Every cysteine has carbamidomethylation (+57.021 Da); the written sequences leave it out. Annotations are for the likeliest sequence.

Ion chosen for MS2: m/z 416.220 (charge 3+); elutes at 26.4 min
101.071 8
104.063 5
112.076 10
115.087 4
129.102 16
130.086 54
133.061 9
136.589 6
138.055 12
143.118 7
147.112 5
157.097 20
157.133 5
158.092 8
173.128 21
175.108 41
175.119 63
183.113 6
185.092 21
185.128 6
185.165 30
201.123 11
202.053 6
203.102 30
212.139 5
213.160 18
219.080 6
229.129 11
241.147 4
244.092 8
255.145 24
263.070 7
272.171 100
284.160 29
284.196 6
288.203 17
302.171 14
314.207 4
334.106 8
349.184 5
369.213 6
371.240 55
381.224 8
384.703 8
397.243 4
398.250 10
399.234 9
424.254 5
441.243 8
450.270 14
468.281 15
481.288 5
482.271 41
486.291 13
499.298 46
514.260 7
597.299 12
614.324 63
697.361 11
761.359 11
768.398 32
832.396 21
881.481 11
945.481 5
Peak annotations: {"175.119": "y(1) +R", "272.171": "y(2) +P", "136.589": "y(2)++", "371.240": "y(3) +V", "499.298": "y(4) +Q", "614.324": "y(5) +D", "761.359": "y(6) +M(ox)", "832.396": "y(7) +A", "945.481": "y(8) +L", "203.102": "b(2) +TT", "302.171": "b(3) +V", "486.291": "b(5) +LA", "158.092": "y(1)-NH3", "255.145": "y(2)-NH3", "481.288": "y(4)-H2O", "482.271": "y(4)-NH3", "597.299": "y(5)-NH3", "697.361": "y(6)-CH4SO", "768.398": "y(7)-CH4SO", "881.481": "y(8)-CH4SO", "514.260": "y(9)-NH3++", "185.092": "b(2)-H2O", "284.160": "b(3)-H2O", "397.243": "b(4)-H2O", "468.281": "b(5)-H2O", "175.108": "a(2)", "157.133": "LA-CO internal", "173.128": "TV-CO internal", "183.113": "TV-H2O internal", "185.128": "LA internal", "185.165": "VL-CO internal", "201.123": "TV internal", "213.160": "VL internal", "219.080": "AM(ox) internal", "244.092": "DQ internal", "263.070": "M(ox)D internal", "284.196": "VLA internal", "314.207": "TVL internal", "334.106": "AM(ox)D internal", "101.071": "Q immonium"}
Proposed peptide: TTVLAM(ox)DQVPR
Confidence: 99%
Could also be: -
PTMs: oxidation on M6
Elemental formula: C52H91N15O18S
Monoisotopic mass: 1245.6387 Da
Intensity explained: 76%
Cleavages seen: 9 of 10
Protein match: NAD(P) transhydrogenase, mitochondrial (NNT, Q13423)
Residues: 172-182
Taxon: Homo sapiens
Observed mass: 1245.638 Da

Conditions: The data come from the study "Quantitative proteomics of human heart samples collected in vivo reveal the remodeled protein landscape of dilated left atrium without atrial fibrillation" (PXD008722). Sample source (organism): Homo sapiens. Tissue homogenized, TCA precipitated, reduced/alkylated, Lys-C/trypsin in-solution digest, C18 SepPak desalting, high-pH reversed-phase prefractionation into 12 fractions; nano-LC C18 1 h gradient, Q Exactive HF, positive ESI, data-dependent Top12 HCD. Recorded for this sample: material: right atrium biopsy; clinical group: mitral valve regurgitation; fraction: 11. The digesting enzyme was trypsin. MS/MS fragmentation: HCD.